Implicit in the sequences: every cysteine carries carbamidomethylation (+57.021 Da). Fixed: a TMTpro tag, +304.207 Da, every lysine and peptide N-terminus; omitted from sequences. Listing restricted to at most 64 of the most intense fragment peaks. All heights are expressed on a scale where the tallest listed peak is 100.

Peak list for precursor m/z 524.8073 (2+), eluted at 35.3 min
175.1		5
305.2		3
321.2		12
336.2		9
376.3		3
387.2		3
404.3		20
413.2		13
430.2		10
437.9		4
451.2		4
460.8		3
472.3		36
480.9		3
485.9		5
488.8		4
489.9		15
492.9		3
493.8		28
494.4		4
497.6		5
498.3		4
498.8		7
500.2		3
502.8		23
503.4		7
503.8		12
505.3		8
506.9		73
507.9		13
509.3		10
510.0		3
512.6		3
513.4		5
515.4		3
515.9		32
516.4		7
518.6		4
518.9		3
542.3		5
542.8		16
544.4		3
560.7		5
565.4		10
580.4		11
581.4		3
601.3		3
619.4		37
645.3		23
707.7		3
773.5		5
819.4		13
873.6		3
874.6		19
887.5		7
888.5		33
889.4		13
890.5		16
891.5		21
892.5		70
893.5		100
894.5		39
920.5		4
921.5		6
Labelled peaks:
175.1: y1
430.2: y4
544.4: y5
645.3: y6
404.3: b1
505.3: b2
619.4: b3
773.5: b5
874.6: b6
413.2: y4-NH3
601.3: b3-H2O
376.3: a1
515.9: precursor-H2O^2
Sequence: VTNPGTR - confident
Modified residues: only the fixed ones
Formula: C38[13C]7H78N12[15N]2O14
Theoretical neutral mass: 1047.5997 Da
Error: +0.3 ppm
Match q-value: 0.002
Order not fixed by the main ion series: P4-G5

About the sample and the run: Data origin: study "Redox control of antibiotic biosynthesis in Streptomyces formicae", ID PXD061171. This sample is of Streptomyces formicae origin. The sample: material: whole-cell biomass; medium: SFM agar; time: 5 days growth. Proteolysis was carried out with trypsin. Precursors were fragmented using CID; instrument: Orbitrap Eclipse. Fragment tolerance: 0.5 m/z.